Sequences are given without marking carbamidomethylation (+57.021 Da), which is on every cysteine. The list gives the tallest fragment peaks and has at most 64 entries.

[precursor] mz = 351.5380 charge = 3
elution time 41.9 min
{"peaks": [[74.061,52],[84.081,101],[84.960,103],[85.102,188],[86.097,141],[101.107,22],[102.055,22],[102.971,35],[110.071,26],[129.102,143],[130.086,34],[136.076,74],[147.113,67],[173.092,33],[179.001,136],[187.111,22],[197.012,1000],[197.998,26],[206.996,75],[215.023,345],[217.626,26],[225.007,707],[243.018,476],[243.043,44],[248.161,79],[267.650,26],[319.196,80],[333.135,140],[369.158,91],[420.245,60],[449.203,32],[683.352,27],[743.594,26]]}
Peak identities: y1(2+) = 74.061, K-17 immonium = 84.081, L/I immonium = 86.097, K immonium = 101.107, E immonium = 102.055, y1-18 = 129.102, y1-17 = 130.086, Y immonium = 136.076, y1 = 147.113, y2 = 248.161, b4(2+) = 267.650, y3 = 319.196, y4 = 420.245
Possible peptides:
#1 LKYEVTATK [90%]
Elemental formula: C48H81N11O15
Calculated monoisotopic mass: 1051.5914 Da
Bond coverage: 5 of 8
Species: Trypanosoma cruzi
Stretches of unproven order: L1-E4

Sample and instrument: The study's record names Leishmania tarentolae and Trypanosoma cruzi cruzi. Proteins were digested with trypsin. Mass spectrometer: Q Exactive.